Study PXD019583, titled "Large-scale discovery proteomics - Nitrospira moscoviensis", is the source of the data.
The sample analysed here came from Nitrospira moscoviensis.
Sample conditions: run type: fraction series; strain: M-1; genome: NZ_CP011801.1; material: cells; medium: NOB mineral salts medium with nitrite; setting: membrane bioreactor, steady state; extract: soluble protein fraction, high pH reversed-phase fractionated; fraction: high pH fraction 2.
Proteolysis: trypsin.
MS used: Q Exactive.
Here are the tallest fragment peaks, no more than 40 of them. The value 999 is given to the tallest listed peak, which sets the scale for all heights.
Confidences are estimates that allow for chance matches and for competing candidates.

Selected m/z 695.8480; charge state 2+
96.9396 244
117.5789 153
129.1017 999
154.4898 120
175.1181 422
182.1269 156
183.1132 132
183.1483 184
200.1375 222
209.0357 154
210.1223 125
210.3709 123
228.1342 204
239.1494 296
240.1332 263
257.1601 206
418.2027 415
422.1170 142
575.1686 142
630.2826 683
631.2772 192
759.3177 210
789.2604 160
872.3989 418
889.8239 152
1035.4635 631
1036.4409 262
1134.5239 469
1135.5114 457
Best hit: KQVYLEPDQDR
How sure: near certain, 99%
PTMs: none | Mass error: -5.3 ppm | Share of listed intensity explained: 53% | Backbone bonds with an ion: 7 of 10 | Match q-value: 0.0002 | Measured neutral mass: 1389.681 Da
Peak annotations: 175.1181 = y1; 200.1375 = int. QV-CO; 228.1342 = int. QV; 239.1494 = b2-H2O; 240.1332 = b2-NH3; 257.1601 = b2; 418.2027 = y3; 630.2826 = y5; 759.3177 = y6; 872.3989 = y7; 1035.4635 = y8; 1134.5239 = y9